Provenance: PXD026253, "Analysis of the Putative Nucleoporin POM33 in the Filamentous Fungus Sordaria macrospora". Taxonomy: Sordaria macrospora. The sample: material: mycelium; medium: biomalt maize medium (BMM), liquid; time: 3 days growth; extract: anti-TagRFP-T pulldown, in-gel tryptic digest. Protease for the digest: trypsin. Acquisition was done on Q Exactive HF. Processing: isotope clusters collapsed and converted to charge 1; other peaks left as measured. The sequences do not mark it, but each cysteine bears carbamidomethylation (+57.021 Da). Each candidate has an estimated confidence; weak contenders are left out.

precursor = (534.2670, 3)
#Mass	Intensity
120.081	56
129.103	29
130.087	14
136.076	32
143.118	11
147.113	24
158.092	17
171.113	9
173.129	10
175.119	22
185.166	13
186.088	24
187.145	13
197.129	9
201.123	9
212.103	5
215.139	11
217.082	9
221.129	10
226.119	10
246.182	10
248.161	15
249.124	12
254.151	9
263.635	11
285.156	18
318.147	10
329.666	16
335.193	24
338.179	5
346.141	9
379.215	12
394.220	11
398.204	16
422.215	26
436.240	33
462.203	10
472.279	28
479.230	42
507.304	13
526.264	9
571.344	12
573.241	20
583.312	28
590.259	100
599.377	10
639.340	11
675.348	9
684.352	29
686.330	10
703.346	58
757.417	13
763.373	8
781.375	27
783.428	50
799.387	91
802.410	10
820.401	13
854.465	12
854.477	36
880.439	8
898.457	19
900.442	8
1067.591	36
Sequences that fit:
1. KGEM(+15.99)QLVDTFTSTK, very high, 99%
Formula: C68H113N17O25S
Calculated monoisotopic mass: 1599.7814 Da
Precursor mass error: -1.4 ppm
Protein: Uncharacterized protein (SMACR_05894, A0A8S8ZXQ6)
Protein's organism: Sordaria macrospora
Observed mass: 1599.779 Da
Stretches of unproven order: K1-M4
Peak labels:
ion	m/z
b5	590.259
y7	799.387
b6	703.346
imm(F)	120.081
y4	436.240
y1-H2O	129.103
y6	684.352
y5	583.312
y7-H2O	781.375
y3	335.193
y1	147.113
b5-NH3	573.241
y8	898.457
b4-CH4SO	398.204
y2	248.161
y1-NH3	130.087
internal-TF	249.124
b4	462.203
b7	802.410
b6-NH3	686.330
internal-TF-CO	221.129
a6	675.348
b5-CH4SO	526.264
internal-DT	217.082
y8-H2O	880.439